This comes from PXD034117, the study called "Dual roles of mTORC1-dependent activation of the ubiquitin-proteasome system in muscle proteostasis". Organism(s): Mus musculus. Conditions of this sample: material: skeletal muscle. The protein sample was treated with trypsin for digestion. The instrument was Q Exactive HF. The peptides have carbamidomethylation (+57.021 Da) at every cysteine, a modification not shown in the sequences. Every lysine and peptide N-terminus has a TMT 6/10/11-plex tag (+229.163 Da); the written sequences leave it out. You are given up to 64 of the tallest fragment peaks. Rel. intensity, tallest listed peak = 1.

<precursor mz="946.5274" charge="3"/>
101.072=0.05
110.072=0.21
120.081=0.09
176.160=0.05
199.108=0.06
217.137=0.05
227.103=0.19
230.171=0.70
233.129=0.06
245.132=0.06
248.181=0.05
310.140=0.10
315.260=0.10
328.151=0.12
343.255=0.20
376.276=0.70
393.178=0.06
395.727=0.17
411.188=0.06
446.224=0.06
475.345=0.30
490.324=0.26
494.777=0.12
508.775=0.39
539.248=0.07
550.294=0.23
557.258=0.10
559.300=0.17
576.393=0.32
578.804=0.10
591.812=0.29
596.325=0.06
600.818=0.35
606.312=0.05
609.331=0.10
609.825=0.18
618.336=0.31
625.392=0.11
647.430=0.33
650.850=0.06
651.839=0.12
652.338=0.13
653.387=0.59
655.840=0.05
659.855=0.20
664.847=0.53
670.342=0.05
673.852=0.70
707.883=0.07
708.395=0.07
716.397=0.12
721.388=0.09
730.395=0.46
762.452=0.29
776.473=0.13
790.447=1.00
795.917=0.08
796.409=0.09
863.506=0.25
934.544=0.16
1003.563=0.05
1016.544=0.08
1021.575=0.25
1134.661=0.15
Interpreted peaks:
* 376.28 = y1
* 475.35 = y2
* 576.39 = y3
* 647.43 = y4
* 776.47 = y5
* 863.51 = y6
* 934.54 = y7
* 1021.58 = y8
* 1134.66 = y9
* 343.26 = b1
* 490.32 = b2
* 653.39 = b3
* 790.45 = b4
* 395.73 = b4++
* 1016.54 = b6
* 508.78 = b6++
* 559.30 = b7++
* 609.83 = b8++
* 673.85 = b9++
* 730.40 = b10++
* 795.92 = b11++
* 1003.56 = y8-H2O
* 550.29 = b7-H2O++
* 600.82 = b8-H2O++
* 664.85 = b9-H2O++
* 721.39 = b10-H2O++
* 315.26 = a1
* 625.39 = a3
* 762.45 = a4
* 199.11 = int. PE-CO
* 217.14 = int. LM-CO
* 227.10 = int. PE
* 245.13 = int. LM
* 310.14 = int. PET-H2O
* 328.15 = int. PET
* 557.26 = int. PETTQ
* 670.34 = int. PETTQL
* 101.07 = Imm-Q
* 110.07 = Imm-H
* 120.08 = Imm-F
* 230.17 = intact tag
Leading candidate: IFYHPETTQLMILSASEATVK - confident, 99%
Precursor mass error: +5.4 ppm; Intensity explained: 82%; Backbone bonds with an ion: 19 of 20; Organism: Mus musculus